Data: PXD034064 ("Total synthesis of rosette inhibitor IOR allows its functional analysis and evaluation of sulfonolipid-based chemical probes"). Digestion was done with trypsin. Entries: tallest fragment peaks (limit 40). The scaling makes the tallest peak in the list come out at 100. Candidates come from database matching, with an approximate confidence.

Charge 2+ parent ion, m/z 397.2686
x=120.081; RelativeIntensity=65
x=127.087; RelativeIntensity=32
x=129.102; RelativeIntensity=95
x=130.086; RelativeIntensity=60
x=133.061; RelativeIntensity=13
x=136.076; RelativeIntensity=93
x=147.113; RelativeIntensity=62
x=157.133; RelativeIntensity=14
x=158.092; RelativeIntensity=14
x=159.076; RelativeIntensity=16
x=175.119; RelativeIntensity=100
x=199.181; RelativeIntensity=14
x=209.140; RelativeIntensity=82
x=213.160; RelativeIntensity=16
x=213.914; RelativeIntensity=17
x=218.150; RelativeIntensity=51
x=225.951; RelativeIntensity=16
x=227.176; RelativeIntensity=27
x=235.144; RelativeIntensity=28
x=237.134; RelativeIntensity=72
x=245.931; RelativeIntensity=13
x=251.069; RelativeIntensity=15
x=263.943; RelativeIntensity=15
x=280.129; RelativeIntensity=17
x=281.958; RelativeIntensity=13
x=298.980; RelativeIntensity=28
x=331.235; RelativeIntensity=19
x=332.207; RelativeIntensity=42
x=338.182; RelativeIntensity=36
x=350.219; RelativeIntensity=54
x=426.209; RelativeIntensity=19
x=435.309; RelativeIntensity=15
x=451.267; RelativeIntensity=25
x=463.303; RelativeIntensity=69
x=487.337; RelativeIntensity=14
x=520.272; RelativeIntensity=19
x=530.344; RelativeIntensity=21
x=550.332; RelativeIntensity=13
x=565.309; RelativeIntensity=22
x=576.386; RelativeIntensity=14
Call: HVLIIAK (confidence 99%)
PTMs: none
Elemental formula: C38H68N10O8
Precursor error: +0.6 ppm
Explained intensity: 46%
Cleavages seen: 5 of 6
Taxon: Salpingoeca rosetta
Observed mass: 792.523 Da
Residues whose order the peaks leave open: H1-V2
Assigned peaks:
x=120.081; RelativeIntensity=65; ion=?
x=127.087; RelativeIntensity=32; ion=?
x=129.102; RelativeIntensity=95; ion=y1-H2O
x=130.086; RelativeIntensity=60; ion=y1-NH3
x=133.061; RelativeIntensity=13; ion=?
x=136.076; RelativeIntensity=93; ion=?
x=147.113; RelativeIntensity=62; ion=y1
x=157.133; RelativeIntensity=14; ion=?
x=158.092; RelativeIntensity=14; ion=?
x=159.076; RelativeIntensity=16; ion=?
x=175.119; RelativeIntensity=100; ion=?
x=199.181; RelativeIntensity=14; ion=?
x=209.140; RelativeIntensity=82; ion=a2
x=213.160; RelativeIntensity=16; ion=?
x=213.914; RelativeIntensity=17; ion=?
x=218.150; RelativeIntensity=51; ion=y2
x=225.951; RelativeIntensity=16; ion=?
x=227.176; RelativeIntensity=27; ion=?
x=235.144; RelativeIntensity=28; ion=?
x=237.134; RelativeIntensity=72; ion=b2
x=245.931; RelativeIntensity=13; ion=?
x=251.069; RelativeIntensity=15; ion=?
x=263.943; RelativeIntensity=15; ion=?
x=280.129; RelativeIntensity=17; ion=?
x=281.958; RelativeIntensity=13; ion=?
x=298.980; RelativeIntensity=28; ion=?
x=331.235; RelativeIntensity=19; ion=y3
x=332.207; RelativeIntensity=42; ion=b3-H2O
x=338.182; RelativeIntensity=36; ion=?
x=350.219; RelativeIntensity=54; ion=b3
x=426.209; RelativeIntensity=19; ion=?
x=435.309; RelativeIntensity=15; ion=a4
x=451.267; RelativeIntensity=25; ion=?
x=463.303; RelativeIntensity=69; ion=b4
x=487.337; RelativeIntensity=14; ion=?
x=520.272; RelativeIntensity=19; ion=?
x=530.344; RelativeIntensity=21; ion=?
x=550.332; RelativeIntensity=13; ion=?
x=565.309; RelativeIntensity=22; ion=?
x=576.386; RelativeIntensity=14; ion=b5